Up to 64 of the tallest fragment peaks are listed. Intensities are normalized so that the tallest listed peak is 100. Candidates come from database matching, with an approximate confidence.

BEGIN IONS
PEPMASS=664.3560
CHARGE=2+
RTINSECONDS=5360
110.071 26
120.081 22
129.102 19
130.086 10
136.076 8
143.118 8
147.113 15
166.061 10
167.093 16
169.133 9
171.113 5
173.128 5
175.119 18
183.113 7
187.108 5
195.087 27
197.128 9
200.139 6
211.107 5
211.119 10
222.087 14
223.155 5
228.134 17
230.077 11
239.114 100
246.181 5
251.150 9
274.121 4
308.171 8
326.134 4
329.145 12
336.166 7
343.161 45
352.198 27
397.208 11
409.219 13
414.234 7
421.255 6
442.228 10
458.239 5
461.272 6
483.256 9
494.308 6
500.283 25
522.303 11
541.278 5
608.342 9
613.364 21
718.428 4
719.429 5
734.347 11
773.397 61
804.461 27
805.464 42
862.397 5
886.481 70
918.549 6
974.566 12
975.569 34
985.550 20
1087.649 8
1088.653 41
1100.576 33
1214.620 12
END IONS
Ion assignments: y1 175.119; y4 500.283; y5 613.364; y6 773.397; y7 886.481; y8 985.550; y9 1100.576; y10 1214.620; b2 228.134; b3 343.161; b4 442.228; y4-NH3 483.256; b2-NH3 211.107; b3-NH3 326.134; a2 200.139; a4 414.234; internal-NDV 329.145
Assignment: INDVIC[Carbamidomethyl]LPVER, high, 99%
Modifications: carbamidomethylation on C6
Formula: C57H98N16O18S
Share of listed intensity explained: 36%
Taxon: Bos taurus
Likely also present: THLGLPVFNTVK (2+), giving y1 147.113; b2 239.114; y2 246.181; b3 352.198; b4 409.219; y4 461.272; b5 522.303; y5 608.342; b7 718.428; y7 804.461; y9 974.566; y10 1087.649

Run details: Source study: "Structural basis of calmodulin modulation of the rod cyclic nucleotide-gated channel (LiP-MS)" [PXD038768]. This one is from Bos taurus. Recorded for this sample: material: rod outer segment membranes. The peptides result from digestion with trypsin. The spectra come from Orbitrap Exploris 480, and fragmentation was by HCD.